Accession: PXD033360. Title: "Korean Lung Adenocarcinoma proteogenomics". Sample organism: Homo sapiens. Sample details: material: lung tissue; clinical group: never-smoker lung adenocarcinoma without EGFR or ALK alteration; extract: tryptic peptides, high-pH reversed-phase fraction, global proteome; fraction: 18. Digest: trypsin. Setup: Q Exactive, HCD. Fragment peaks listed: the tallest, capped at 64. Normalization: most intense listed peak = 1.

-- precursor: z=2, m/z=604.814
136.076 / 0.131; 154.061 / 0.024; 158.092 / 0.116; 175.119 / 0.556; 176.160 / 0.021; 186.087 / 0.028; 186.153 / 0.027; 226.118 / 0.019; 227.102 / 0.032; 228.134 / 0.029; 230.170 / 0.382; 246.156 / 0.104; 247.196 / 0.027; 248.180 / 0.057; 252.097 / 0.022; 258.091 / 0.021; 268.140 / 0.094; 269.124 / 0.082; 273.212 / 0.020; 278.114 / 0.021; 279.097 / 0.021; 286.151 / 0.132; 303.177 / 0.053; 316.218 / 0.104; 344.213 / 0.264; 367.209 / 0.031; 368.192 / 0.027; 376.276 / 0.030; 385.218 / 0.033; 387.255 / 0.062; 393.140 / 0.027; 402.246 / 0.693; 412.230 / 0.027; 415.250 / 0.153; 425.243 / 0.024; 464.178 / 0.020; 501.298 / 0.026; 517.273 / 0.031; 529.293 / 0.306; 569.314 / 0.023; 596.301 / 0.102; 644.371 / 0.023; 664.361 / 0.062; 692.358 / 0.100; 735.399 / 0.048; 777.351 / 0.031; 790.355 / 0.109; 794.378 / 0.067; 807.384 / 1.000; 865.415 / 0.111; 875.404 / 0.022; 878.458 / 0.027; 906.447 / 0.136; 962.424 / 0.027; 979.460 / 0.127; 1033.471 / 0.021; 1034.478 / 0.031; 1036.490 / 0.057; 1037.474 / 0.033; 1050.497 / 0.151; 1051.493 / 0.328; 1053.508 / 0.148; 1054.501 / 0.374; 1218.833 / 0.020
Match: [+229.1629]-NANYDVQR, secure, 99%
Mods: a TMT 6/10/11-plex tag on the N-terminus
Monoisotopic mass: 1207.6148 Da
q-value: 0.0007
Source protein: LRP chaperone MESD (MESD, Q14696)
Protein positions: 142-149
Organism: Homo sapiens
Observed mass: 1207.613 Da
Peptide ends: one end was not made by the enzyme
Order taken from the database: none
Peak identities: 136.076 = Imm-Y, 158.092 = y1-NH3, 175.119 = y1, 186.087 = int AN, 228.134 = int VQ, 230.170 = tag ion, 278.114 = int NY, 279.097 = int YD, 286.151 = y2-NH3, 303.177 = y2, 316.218 = a1, 344.213 = b1, 385.218 = y3-NH3, 387.255 = a2, 393.140 = int NYD, 402.246 = y3, 415.250 = b2, 464.178 = int ANYD, 501.298 = a3, 517.273 = y4, 529.293 = b3, 596.301 = prec-NH3^2, 664.361 = a4, 692.358 = b4, 777.351 = y6-NH3, 790.355 = b5-NH3, 794.378 = y6, 807.384 = b5, 865.415 = y7, 878.458 = a6, 906.447 = b6